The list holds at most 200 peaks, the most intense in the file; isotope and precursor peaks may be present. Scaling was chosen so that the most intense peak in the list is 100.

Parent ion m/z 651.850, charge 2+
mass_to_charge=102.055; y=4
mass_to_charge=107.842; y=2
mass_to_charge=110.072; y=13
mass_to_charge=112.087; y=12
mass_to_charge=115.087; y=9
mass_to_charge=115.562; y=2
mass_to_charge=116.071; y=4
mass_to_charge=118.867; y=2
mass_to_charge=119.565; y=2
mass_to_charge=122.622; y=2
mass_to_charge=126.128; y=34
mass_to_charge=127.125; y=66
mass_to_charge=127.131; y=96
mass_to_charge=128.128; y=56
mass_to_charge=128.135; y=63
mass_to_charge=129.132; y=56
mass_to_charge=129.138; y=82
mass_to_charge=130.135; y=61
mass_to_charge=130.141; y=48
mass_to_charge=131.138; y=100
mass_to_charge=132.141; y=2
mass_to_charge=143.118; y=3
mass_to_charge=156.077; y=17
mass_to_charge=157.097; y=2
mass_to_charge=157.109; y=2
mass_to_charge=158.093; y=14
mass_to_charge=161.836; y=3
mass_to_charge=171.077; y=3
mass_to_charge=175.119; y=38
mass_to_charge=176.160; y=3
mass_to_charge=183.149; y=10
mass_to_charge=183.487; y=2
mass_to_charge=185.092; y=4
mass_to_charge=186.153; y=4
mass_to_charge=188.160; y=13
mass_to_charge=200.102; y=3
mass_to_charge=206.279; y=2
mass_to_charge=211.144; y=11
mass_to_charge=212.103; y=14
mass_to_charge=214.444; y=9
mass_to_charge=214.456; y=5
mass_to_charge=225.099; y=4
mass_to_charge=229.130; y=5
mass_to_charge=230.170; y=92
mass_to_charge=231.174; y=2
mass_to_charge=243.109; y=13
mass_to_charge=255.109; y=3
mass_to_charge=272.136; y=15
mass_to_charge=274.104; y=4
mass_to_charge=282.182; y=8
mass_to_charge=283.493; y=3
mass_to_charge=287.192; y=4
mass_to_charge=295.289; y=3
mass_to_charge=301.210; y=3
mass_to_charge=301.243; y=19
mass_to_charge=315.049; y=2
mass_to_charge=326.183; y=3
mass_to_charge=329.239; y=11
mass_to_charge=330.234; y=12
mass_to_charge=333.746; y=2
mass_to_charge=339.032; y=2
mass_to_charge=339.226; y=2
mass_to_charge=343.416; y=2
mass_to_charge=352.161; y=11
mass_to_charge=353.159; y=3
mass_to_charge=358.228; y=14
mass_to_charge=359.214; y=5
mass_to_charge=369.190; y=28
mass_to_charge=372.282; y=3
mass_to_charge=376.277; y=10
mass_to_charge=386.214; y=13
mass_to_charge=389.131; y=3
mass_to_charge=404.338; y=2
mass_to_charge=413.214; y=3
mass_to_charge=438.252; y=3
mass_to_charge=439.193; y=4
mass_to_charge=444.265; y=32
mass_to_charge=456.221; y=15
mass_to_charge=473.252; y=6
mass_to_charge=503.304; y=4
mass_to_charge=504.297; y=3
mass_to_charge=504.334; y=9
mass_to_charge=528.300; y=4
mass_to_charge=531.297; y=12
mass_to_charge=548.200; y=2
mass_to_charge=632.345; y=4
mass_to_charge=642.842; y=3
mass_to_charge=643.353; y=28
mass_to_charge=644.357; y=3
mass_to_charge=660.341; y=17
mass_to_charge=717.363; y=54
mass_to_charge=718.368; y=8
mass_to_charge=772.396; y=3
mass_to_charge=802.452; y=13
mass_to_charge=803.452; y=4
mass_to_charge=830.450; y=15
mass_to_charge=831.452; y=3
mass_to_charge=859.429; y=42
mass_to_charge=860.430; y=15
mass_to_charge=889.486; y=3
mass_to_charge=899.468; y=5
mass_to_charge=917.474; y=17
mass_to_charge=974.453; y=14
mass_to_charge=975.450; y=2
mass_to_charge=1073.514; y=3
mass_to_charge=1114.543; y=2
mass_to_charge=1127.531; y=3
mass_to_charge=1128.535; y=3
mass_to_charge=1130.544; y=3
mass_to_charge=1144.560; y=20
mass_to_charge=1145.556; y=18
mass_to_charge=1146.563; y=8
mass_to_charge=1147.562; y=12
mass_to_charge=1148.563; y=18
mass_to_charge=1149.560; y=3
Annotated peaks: 175.119 y1 +R, 386.214 y3 +PN, 473.252 y4 +S, 643.353 y6 +GI, 772.396 y7 +E, 859.429 y8 +S, 974.453 y9 +D, 329.239 b1 +[TMT6plex]-V, 444.265 b2 +D, 531.297 b3 +S, 660.341 b4 +E, 717.363 b5 +G, 830.450 b6 +I, 917.474 b7 +S, 157.109 y1-H2O, 158.093 y1-NH3, 272.136 y2-NH3, 369.190 y3-NH3, 456.221 y4-NH3, 899.468 b7-H2O, 301.243 a1, 503.304 a3, 632.345 a4, 802.452 a6, 889.486 a7, 642.842 precursor-H2O^2, 157.097 internal SP-CO, 185.092 internal SP, 212.103 internal PN, 274.104 internal SEG, 389.131 internal DSEG, 102.055 imm. E, 112.087 imm. R-NH3, 230.170 intact tag, 126.128 reporter ion, 127.125 reporter ion, 127.131 reporter ion, 128.128 reporter ion, 128.135 reporter ion, 129.132 reporter ion, 129.138 reporter ion, 130.135 reporter ion, 130.141 reporter ion, 131.138 reporter ion, 132.141 reporter ion M+1, 231.174 intact tag M+1, 644.357 y6 M+1, 718.368 b5 M+1, 803.452 a6 M+1, 831.452 b6 M+1, 860.430 y8 M+1, 975.450 y9 M+1
What it could be:
- [TMT6plex]-VDSEGISPNR, high, 99%
Elemental formula: C51[13C]4H92N15[15N]O20
Calculated mass: 1301.6778 Da
Bonds covered: 8 of 9
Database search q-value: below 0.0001
From protein: Peroxisomal multifunctional enzyme type 2 (Hsd17b4, P51660)
Position in protein: 302-311
Species: Mus musculus
Measured neutral mass: 1301.685 Da
Stretches of unproven order: P8-N9

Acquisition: Biological source: Mus musculus. Conditions of this sample: material: skeletal muscle. The digesting enzyme was trypsin. The spectra were recorded on Q Exactive HF.